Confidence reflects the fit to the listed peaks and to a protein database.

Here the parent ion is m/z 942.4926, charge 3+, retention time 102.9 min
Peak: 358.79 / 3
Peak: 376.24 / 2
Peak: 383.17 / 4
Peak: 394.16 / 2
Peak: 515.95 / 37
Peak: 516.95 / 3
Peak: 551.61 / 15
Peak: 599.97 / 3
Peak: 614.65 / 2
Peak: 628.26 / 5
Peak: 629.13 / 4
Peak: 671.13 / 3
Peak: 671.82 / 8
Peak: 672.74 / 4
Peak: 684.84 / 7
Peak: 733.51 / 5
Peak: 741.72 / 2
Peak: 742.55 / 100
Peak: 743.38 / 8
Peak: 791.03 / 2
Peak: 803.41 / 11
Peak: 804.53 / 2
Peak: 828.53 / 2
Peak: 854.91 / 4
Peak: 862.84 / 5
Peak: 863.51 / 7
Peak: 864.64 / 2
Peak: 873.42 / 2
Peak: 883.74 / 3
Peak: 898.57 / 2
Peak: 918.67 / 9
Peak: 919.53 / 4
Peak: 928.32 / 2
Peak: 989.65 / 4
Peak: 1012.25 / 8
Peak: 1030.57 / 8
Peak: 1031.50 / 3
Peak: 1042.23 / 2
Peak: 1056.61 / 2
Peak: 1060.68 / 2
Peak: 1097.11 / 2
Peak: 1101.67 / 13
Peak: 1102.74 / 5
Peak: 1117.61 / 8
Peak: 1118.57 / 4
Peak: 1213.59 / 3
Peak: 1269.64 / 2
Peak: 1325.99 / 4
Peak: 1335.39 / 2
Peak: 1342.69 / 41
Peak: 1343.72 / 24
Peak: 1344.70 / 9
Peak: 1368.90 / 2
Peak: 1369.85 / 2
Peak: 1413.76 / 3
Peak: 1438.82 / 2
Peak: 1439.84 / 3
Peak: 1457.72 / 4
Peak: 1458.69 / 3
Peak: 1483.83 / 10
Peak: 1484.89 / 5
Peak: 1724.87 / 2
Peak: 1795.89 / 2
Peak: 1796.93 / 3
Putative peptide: [TMT6plex]-K[TMT6plex]EAQDAPGLDPQGAADC[Carbamidomethyl]AQGVLR
Probability correct: 99%
Calculated mass: 2824.4543 Da
Mass error: +0.6 ppm
Matched intensity: 77%
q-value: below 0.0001
Organism: Homo sapiens
Observed mass: 2824.456 Da
Stretches of unproven order: K1-E2, A3-D5, G8-L9, C17-R23
Explained peaks:
Peak: 358.79 / 3 = b2 2+
Peak: 376.24 / 2 = unassigned
Peak: 383.17 / 4 = unassigned
Peak: 394.16 / 2 = unassigned
Peak: 515.95 / 37 = b5 2+
Peak: 516.95 / 3 = unassigned
Peak: 551.61 / 15 = b6 2+
Peak: 599.97 / 3 = b7 2+
Peak: 614.65 / 2 = unassigned
Peak: 628.26 / 5 = unassigned
Peak: 629.13 / 4 = unassigned
Peak: 671.13 / 3 = unassigned
Peak: 671.82 / 8 = y13 2+
Peak: 672.74 / 4 = unassigned
Peak: 684.84 / 7 = b9 2+
Peak: 733.51 / 5 = unassigned
Peak: 741.72 / 2 = unassigned
Peak: 742.55 / 100 = b10 2+
Peak: 743.38 / 8 = unassigned
Peak: 791.03 / 2 = b11 2+
Peak: 803.41 / 11 = y7
Peak: 804.53 / 2 = y7 13C
Peak: 828.53 / 2 = unassigned
Peak: 854.91 / 4 = unassigned
Peak: 862.84 / 5 = y17 2+
Peak: 863.51 / 7 = unassigned
Peak: 864.64 / 2 = unassigned
Peak: 873.42 / 2 = unassigned
Peak: 883.74 / 3 = b13 2+
Peak: 898.57 / 2 = unassigned
Peak: 918.67 / 9 = y8
Peak: 919.53 / 4 = y8 13C
Peak: 928.32 / 2 = unassigned
Peak: 989.65 / 4 = y9
Peak: 1012.25 / 8 = b16 2+
Peak: 1030.57 / 8 = b5
Peak: 1031.50 / 3 = b5 13C
Peak: 1042.23 / 2 = unassigned
Peak: 1056.61 / 2 = unassigned
Peak: 1060.68 / 2 = y10
Peak: 1097.11 / 2 = unassigned
Peak: 1101.67 / 13 = b6
Peak: 1102.74 / 5 = b6 13C
Peak: 1117.61 / 8 = y11
Peak: 1118.57 / 4 = unassigned
Peak: 1213.59 / 3 = unassigned
Peak: 1269.64 / 2 = unassigned
Peak: 1325.99 / 4 = unassigned
Peak: 1335.39 / 2 = unassigned
Peak: 1342.69 / 41 = y13
Peak: 1343.72 / 24 = y13 13C
Peak: 1344.70 / 9 = unassigned
Peak: 1368.90 / 2 = b9
Peak: 1369.85 / 2 = b9 13C
Peak: 1413.76 / 3 = unassigned
Peak: 1438.82 / 2 = unassigned
Peak: 1439.84 / 3 = unassigned
Peak: 1457.72 / 4 = y14
Peak: 1458.69 / 3 = y14 13C
Peak: 1483.83 / 10 = b10
Peak: 1484.89 / 5 = b10 13C
Peak: 1724.87 / 2 = y17
Peak: 1795.89 / 2 = y18
Peak: 1796.93 / 3 = unassigned

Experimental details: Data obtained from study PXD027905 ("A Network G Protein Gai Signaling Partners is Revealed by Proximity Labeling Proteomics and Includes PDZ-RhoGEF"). Source organism: Homo sapiens. Protease used: trypsin. Acquired on Orbitrap Fusion with CID. Fragment masses are of low resolution, good to about 0.5 m/z.